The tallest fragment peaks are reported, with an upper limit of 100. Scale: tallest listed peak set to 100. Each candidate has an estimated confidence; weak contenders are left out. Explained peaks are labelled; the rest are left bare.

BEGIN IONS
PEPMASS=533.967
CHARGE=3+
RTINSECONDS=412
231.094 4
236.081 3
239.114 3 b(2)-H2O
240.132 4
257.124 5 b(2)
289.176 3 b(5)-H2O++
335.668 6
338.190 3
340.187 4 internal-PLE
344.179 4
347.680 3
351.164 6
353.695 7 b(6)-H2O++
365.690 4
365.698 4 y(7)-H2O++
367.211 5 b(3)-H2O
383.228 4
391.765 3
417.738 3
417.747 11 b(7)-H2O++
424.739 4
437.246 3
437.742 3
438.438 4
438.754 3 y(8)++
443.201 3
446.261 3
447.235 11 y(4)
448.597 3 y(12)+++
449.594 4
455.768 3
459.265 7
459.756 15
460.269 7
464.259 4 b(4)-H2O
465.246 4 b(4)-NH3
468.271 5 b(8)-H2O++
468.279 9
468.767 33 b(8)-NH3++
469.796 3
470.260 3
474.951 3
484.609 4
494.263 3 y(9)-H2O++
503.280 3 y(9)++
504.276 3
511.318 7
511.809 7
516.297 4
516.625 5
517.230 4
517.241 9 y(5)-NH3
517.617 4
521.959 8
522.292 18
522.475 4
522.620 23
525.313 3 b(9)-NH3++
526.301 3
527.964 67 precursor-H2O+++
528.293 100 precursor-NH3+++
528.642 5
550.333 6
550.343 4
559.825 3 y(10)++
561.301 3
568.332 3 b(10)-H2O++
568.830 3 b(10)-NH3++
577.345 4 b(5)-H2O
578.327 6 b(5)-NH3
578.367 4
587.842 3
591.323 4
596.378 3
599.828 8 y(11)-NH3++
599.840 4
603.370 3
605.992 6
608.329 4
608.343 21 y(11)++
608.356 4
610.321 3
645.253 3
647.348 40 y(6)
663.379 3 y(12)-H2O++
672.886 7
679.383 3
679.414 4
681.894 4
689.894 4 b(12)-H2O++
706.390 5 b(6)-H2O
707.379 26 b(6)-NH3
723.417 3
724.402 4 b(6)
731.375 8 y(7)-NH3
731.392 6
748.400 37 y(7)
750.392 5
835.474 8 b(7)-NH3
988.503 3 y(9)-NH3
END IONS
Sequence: QQKPLEKTISSRAN, secure, 99%
Modifications: none; Chemical formula: C67H118N22O23; Monoisotopic mass: 1598.8740 Da; Explained intensity: 61%; Neutral mass: 1598.879 Da

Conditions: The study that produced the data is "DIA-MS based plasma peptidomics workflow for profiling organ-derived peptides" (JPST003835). organism=Mus musculus. Sample conditions: material: muscle; extract: endogenous peptide extract. Digestion protocol: none (no protease). Instrument: timsTOF HT.